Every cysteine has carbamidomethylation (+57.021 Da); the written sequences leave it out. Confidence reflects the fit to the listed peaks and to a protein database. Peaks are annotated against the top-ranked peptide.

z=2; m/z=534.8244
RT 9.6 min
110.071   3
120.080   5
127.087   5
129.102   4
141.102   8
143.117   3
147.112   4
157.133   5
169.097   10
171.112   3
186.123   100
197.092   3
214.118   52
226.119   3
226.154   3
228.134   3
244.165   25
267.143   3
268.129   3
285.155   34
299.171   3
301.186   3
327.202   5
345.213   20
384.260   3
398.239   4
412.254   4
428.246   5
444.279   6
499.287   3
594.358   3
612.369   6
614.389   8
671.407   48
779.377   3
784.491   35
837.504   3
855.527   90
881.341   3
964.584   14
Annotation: y1-H2O 129.10; internal VA-CO 143.12; y1 147.11; internal VA 171.11; a2 186.12; b2-NH3 197.09; b2 214.12; y2-H2O 226.15; internal LGG 228.13; y2 244.17; b3-H2O 267.14; b3-NH3 268.13; b3 285.16; internal ALGG 299.17; y3-H2O 327.20; y3 345.21; b4 398.24; y4 444.28; y6 614.39; y7 671.41; y8 784.49; y9 855.53
Likeliest peptide: NVALGGIVTPK
Confidence: almost certain
Formula: C48H85N13O14
Theoretical neutral mass: 1067.6339 Da
Mass error: +0.3 ppm
Matched intensity: 84%
Precursor neutral mass: 1067.634 Da
Stretches of unproven order: N1-V2, G6-I7

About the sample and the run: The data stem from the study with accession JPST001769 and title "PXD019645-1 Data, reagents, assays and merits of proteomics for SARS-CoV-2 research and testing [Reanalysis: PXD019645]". Digestion was done with trypsin. Tandem mass spectra were obtained on Orbitrap Fusion Lumos.